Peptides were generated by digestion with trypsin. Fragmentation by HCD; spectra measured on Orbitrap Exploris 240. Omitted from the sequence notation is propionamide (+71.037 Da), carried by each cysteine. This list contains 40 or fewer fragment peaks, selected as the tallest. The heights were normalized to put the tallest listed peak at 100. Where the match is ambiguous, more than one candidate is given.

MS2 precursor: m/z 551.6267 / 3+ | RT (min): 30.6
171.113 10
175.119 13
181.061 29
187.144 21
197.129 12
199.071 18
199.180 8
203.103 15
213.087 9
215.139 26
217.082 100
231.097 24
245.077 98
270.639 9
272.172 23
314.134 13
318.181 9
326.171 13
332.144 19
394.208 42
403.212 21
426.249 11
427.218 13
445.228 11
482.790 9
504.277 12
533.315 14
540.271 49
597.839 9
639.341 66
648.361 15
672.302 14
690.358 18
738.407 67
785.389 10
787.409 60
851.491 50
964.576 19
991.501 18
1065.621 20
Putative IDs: {"DELTETLLVVHMPR": "99%"}
Calculated mass: 1651.8603 Da
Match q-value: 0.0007
Taxon: Bos taurus
Peptide ends: one end was not made by the enzyme
Stretches of unproven order: D1-E2
Ion assignments: y1 (175.119), int. LT-CO (187.144), int. LT-H2O (197.129), int. TE-CO (203.103), int. TE-H2O (213.087), int. LT (215.139), a2 (217.082), int. TE (231.097), b2 (245.077), y4++ (270.639), y2 (272.172), int. TET-H2O (314.134), int. TET (332.144), y3 (403.212), y7++ (426.249), int. LTET (445.228), y8++ (482.790), y9++ (533.315), y4 (540.271), y10++ (597.839), y5 (639.341), y11++ (648.361), y6 (738.407), y7 (851.491), y8 (964.576), y9 (1065.621)